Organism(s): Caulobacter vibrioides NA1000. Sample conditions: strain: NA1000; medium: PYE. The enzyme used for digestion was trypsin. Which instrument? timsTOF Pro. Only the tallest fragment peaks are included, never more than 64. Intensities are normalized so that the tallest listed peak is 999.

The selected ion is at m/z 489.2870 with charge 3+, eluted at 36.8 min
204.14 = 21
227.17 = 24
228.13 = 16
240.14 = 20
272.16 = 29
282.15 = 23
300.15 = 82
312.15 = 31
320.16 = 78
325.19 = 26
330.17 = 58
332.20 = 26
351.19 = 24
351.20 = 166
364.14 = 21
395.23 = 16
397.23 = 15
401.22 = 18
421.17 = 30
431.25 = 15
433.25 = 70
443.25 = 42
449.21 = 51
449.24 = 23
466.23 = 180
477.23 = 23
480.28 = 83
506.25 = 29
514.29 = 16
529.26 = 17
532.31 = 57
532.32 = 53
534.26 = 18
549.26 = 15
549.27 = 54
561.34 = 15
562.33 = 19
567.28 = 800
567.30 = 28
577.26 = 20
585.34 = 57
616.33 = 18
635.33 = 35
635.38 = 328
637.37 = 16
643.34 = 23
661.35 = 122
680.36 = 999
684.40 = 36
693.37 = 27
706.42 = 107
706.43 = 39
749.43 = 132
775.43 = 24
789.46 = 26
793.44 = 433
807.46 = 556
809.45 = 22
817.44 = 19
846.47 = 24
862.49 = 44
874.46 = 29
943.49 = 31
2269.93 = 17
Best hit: (pyro)-QVELARLKNGQVK
ID confidence: toss-up
Not ruled out: none found
Matched peaks:
- 680.36: b6+
- 793.44: b7+
- 312.15: a3+
- 506.25: b5-H2O+
- 431.25: y4+
- 397.23: b7++
Looks chimeric with: DALLTDFGK (2+), giving b3+ 300.15, y3+ 351.20, y4+ 466.23, b5+ 514.29, y5+ 567.28